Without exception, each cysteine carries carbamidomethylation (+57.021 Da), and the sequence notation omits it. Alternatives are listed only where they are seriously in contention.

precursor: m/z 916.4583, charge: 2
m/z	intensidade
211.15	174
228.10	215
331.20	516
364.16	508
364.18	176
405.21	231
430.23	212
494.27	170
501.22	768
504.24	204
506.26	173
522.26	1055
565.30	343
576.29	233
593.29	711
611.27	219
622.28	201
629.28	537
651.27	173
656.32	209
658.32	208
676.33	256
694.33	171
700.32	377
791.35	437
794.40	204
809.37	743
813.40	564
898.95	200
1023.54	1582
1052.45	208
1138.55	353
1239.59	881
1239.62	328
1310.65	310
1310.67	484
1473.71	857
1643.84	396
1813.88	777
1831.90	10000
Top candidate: STGLYATDPILAQHGCK, probability 0.99
Modified residues: only the fixed ones | Elemental formula: C79H126N22O26S | Calculated mass: 1830.8934 Da | Precursor mass error: +4.7 ppm | Matched intensity: 79% | Bonds covered: 11 of 16 | Species: Caulobacter vibrioides | Measured neutral mass: 1830.902 Da | Residues the ladder does not order: S1-T2, G3-L4, P9-I10, G15-K17
Annotation:
ion	m/z
parent	1831.90
y9	1023.54
b5	522.26
y13	1473.71
y4	501.22
b8	809.37
b6	593.29
y7	813.40
y5	629.28
y3	364.16
b8-H2O	791.35
y15	1643.84
y6	700.32
y10	1138.55
a6	565.30
y11	1239.62
y12	1310.65
b7-H2O	676.33
internal GLYA	405.21
b3-H2O	228.10
b5-H2O	504.24
b7	694.33

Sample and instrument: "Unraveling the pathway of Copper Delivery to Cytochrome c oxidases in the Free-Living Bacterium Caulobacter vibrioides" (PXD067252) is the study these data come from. The sample was prepared from Caulobacter vibrioides NA1000. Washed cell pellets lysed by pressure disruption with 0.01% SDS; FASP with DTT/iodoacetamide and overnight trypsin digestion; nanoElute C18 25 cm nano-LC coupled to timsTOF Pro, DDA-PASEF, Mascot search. Conditions of this sample: strain: NA1000; material: whole cells. The protease used was trypsin. Run on timsTOF Pro.